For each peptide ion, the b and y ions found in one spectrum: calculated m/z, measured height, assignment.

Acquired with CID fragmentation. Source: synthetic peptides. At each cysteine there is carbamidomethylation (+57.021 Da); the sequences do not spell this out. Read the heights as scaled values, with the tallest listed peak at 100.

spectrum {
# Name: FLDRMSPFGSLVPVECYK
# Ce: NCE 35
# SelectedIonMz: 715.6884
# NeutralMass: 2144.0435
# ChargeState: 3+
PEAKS
261.160/2 [b2] 300.128/1 [y4^2+] 310.176/1 [y2] 332.168/1 [b5^2+] 376.187/1 [b3] 398.189/14 [y6^2+] 424.210/1 [b7^2+] 447.723/3 [y7^2+]
470.207/2 [y3] 504.265/1 [y8^2+] 526.255/5 [b9^2+] 532.288/1 [b4] 569.771/6 [b10^2+] 576.292/1 [y10^2+] 599.249/7 [y4] 626.313/31 [b11^2+]
649.826/2 [y11^2+] 663.328/4 [b5] 675.847/100 [b12^2+] 698.318/30 [y5] 698.352/30 [y12^2+] 724.374/1 [b13^2+] 750.360/2 [b6] 773.908/1 [b14^2+]
795.371/86 [y6] 807.389/1 [y14^2+] 838.429/1 [b15^2+] 847.413/1 [b7] 885.439/1 [y15^2+] 894.439/16 [y7] 918.445/1 [b16^2+] 942.953/3 [y16^2+]
994.482/1 [b8] 999.495/4 [y17^2+] 999.976/4 [b17^2+] 1007.523/2 [y8] 1051.503/9 [b9] 1094.555/1 [y9] 1138.535/2 [b10] 1151.577/1 [y10]
1251.619/3 [b11] 1298.645/1 [y11] 1350.688/5 [b12]
}

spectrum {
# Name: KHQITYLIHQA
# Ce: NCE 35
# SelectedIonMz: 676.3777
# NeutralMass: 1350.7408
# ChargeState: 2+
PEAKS
218.114/1 [y2] 266.161/10 [b2] 304.679/1 [b5^2+] 355.172/13 [y3] 386.211/1 [b6^2+] 394.220/1 [b3] 423.229/1 [y7^2+] 468.257/4 [y4]
499.295/1 [b8^2+] 507.304/4 [b4] 543.801/2 [y9^2+] 567.825/33 [b9^2+] 581.341/10 [y5] 608.352/3 [b5] 612.330/100 [y10^2+] 631.854/46 [b10^2+]
744.404/4 [y6] 771.415/5 [b6] 845.452/8 [y7] 884.499/8 [b7] 958.536/12 [y8] 997.583/25 [b8] 1086.594/13 [y9] 1134.642/14 [b9]
1223.653/4 [y10] 1262.700/1 [b10]
}

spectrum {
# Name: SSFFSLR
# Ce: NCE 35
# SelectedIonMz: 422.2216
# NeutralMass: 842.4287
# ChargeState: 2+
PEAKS
175.071/32 [b2] 175.119/32 [y1] 288.203/8 [y2] 322.140/22 [b3] 335.190/71 [y5^2+] 375.235/31 [y3] 378.706/5 [y6^2+] 469.208/11 [b4]
522.303/75 [y4] 556.240/3 [b5] 669.324/100 [b6] 669.372/100 [y5] 756.404/2 [y6]
}

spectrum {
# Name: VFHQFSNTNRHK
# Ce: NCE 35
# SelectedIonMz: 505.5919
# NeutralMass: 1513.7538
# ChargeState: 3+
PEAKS
147.113/1 [y1] 247.144/8 [b2] 277.662/1 [y4^2+] 284.172/2 [y2] 330.169/1 [b5^2+] 384.203/15 [b3] 385.207/3 [y6^2+] 428.723/3 [y7^2+]
430.706/1 [b7^2+] 440.273/2 [y3] 481.230/3 [b8^2+] 502.257/1 [y8^2+] 512.262/2 [b4] 538.251/1 [b9^2+] 554.316/3 [y4] 566.286/21 [y9^2+]
616.302/1 [b10^2+] 634.816/100 [y10^2+] 655.363/2 [y5] 659.330/3 [b5] 684.831/19 [b11^2+] 708.350/10 [y11^2+] 746.362/1 [b6] 769.406/1 [y6]
856.438/1 [y7] 860.405/1 [b7] 961.453/1 [b8] 1003.507/1 [y8] 1231.597/1 [b10]
}

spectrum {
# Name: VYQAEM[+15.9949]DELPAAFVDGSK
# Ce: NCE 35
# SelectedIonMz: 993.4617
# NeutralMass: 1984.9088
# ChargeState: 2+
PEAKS
291.166/1 [y3] 391.198/2 [b3] 406.193/5 [y4] 446.232/1 [y9^2+] 462.235/1 [b4] 505.262/8 [y5] 567.295/1 [y11^2+] 591.277/3 [b5]
652.330/18 [y6] 698.327/1 [y13^2+] 723.367/9 [y7] 738.313/3 [b6] 762.848/1 [y14^2+] 794.404/2 [y8] 798.367/1 [y15^2+] 853.340/10 [b7]
862.396/10 [y16^2+] 891.457/100 [y9] 943.927/2 [y17^2+] 982.382/7 [b8] 1004.541/13 [y10] 1095.466/41 [b9] 1133.584/6 [y11] 1192.519/1 [b10]
1248.611/11 [y12] 1263.556/5 [b11] 1334.593/10 [b12] 1395.646/9 [y13] 1481.662/6 [b13] 1524.689/6 [y14] 1580.730/5 [b14] 1595.726/7 [y15]
1695.757/2 [b15] 1723.784/1 [y16] 1752.779/1 [b16] 1839.811/1 [b17] 1886.848/1 [y17]
}

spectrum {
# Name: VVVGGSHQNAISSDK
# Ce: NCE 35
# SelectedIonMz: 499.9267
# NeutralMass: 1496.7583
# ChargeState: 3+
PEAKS
147.113/1 [y1] 175.090/1 [y3^2+] 199.144/7 [b2] 262.140/1 [y2] 275.148/1 [y5^2+] 298.213/1 [b3] 310.666/1 [y6^2+] 318.677/1 [b7^2+]
349.172/1 [y3] 355.234/1 [b4] 382.706/1 [b8^2+] 412.255/1 [b5] 431.717/1 [y8^2+] 436.204/1 [y4] 439.728/1 [b9^2+] 475.246/1 [b10^2+]
531.788/1 [b11^2+] 543.762/1 [y10^2+] 549.288/1 [y5] 572.273/2 [y11^2+] 600.784/15 [y12^2+] 618.820/1 [b13^2+] 620.325/1 [y6] 636.346/1 [b7]
650.318/100 [y13^2+] 676.334/1 [b14^2+] 699.852/3 [y14^2+] 734.368/1 [y7] 862.427/1 [y8] 878.448/1 [b9] 949.485/1 [b10]
}